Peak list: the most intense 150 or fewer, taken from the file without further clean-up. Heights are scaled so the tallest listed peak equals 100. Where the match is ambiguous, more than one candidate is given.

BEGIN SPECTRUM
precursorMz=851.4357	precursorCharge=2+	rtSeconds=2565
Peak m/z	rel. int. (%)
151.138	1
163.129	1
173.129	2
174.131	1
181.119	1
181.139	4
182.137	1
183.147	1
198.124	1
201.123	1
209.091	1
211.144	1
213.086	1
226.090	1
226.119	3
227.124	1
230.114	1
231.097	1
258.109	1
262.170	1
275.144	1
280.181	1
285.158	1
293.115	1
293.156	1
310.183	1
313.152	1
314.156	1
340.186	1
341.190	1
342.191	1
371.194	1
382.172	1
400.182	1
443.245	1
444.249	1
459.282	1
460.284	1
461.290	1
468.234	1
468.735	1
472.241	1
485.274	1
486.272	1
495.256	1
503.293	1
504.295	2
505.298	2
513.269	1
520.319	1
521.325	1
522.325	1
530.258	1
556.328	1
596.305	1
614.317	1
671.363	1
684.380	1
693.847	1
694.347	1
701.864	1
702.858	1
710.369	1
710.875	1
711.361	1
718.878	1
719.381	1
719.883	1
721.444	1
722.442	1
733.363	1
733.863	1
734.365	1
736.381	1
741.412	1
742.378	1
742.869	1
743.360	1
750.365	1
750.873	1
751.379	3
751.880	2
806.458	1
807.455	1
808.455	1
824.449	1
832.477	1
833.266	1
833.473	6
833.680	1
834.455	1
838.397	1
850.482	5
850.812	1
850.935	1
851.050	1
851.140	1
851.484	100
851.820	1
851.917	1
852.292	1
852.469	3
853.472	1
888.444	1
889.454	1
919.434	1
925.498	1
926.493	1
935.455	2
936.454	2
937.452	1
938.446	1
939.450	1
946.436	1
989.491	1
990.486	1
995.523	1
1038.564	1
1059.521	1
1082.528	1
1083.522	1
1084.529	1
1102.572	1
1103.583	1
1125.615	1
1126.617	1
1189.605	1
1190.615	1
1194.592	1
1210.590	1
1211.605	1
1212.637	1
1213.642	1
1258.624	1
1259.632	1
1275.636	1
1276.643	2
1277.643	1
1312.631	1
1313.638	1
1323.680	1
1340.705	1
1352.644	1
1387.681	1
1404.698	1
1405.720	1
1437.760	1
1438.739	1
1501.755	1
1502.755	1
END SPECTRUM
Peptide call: TVPQSSLTM[Oxidation]GQLYEK[Label:2H(4)]
ID confidence: firm, 99%
PTMs: oxidation on M9 and a SILAC label on K15
Molecular formula: C73H116[2H]4N18O26S
Calculated monoisotopic mass: 1700.8593 Da
Precursor mass error: -1.4 ppm
Matched intensity: 16%
Bonds covered: 13 of 14
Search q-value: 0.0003
Protein: Gamma-aminobutyric acid receptor-associated protein-like 2 (GABARAPL2, P60520)
Residues: 83-97
Species: Homo sapiens
Stretches of unproven order: T1-V2
What each peak is: y1 (151.14), a2 (173.13), a2 iso1 (174.13), b2 (201.12), y2-H2O (262.17), y2 (280.18), internal PQS (313.15), internal PQS iso1 (314.16), internal PQSS (400.18), y3 (443.25), y3 iso1 (444.25), a5 (485.27), y8(2+) (495.26), b5 (513.27), y4 (556.33), internal PQSSLT (614.32), y5 (684.38), y12-H2O(2+) (693.85), y12-H2O(2+) iso1 (694.35), y12(2+) (702.86), y13-CH4SO(2+) (719.38), y13-CH4SO(2+) iso1 (719.88), y6 (741.41), y13-H2O(2+) (742.38), y13-NH3(2+) (742.87), y13(2+) (751.38), y13(2+) iso1 (751.88), y7-CH4SO (824.45), y7 (888.44), y7 iso1 (889.45), y8-CH4SO (925.50), y8 (989.49), y8 iso1 (990.49), y9 (1102.57), y9 iso1 (1103.58), y10-CH4SO (1125.62), y10-CH4SO iso1 (1126.62), y10 (1189.61), y10 iso1 (1190.62), y11-CH4SO (1212.64), y11-CH4SO iso1 (1213.64), y11-H2O (1258.62), b12 (1259.63), y11 (1276.64), y11 iso1 (1277.64), y12-CH4SO (1340.71), y12-NH3 (1387.68), y12 (1404.70), y13-CH4SO (1437.76), y13 (1501.76), y13 iso1 (1502.76)

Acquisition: Organism(s): Homo sapiens. Experimental condition: strain: HAP1; material: cells; dose: 5 µM; time: 4 hours; extract: diGly (ubiquitin remnant) peptide enrichment. The peptides result from digestion with trypsin. How were the spectra acquired? On Q Exactive Plus, using HCD.